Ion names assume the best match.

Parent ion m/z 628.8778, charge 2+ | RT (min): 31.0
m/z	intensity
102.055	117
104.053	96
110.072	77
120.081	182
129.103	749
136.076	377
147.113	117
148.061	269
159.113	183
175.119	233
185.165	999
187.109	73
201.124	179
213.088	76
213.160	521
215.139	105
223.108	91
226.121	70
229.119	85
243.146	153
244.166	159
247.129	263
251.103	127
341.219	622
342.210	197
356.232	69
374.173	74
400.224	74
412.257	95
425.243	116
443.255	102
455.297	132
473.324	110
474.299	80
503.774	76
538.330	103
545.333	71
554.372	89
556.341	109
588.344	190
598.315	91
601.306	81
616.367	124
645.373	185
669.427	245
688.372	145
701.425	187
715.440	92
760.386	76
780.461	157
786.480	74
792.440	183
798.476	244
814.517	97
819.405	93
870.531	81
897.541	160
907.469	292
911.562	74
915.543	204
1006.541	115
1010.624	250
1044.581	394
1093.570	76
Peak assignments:
- 148.061: y(1) +E
- 247.129: y(2) +V
- 474.299: y(4) +KV
- 588.344: y(5) +N
- 701.425: y(6) +I
- 814.517: y(7) +L
- 915.543: y(8) +T
- 1044.581: y(9) +E
- 213.160: b(2) +LV
- 443.255: b(4) +ET
- 556.341: b(5) +L
- 669.427: b(6) +I
- 911.562: b(8) +NK
- 1010.624: b(9) +V
- 229.119: y(2)-H2O
- 342.210: y(6)-H2O^2
- 897.541: y(8)-H2O
- 425.243: b(4)-H2O
- 538.330: b(5)-H2O
- 185.165: a(2)
- 215.139: internal TL
- 243.146: internal NK
- 341.219: internal LIN
- 356.232: internal INK
- 102.055: E immonium
Rank 1: LVETLINKVVE, probability 0.99
Explained intensity: 50% | Cleavages seen: 9 of 10 | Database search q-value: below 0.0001 | Source protein: Nucleoside triphosphate: 5'-deoxyadenosylcobinamide phosphate nucleotidyltransferase (cobY, Q6LYS3) | Location: 192-202 | Order taken from the database: L1-V2

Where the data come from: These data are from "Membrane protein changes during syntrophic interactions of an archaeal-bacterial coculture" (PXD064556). Species in the dataset: Nitratidesulfovibrio vulgaris str. Hildenborough and Methanococcus maripaludis S2. Sample details: treatment: monoculture; material: whole cells; medium: CCMA medium, anaerobic, 37 °C; time: stationary phase. The peptides come from proteins digested with trypsin. Precursors were fragmented using HCD; instrument: Orbitrap Exploris 480.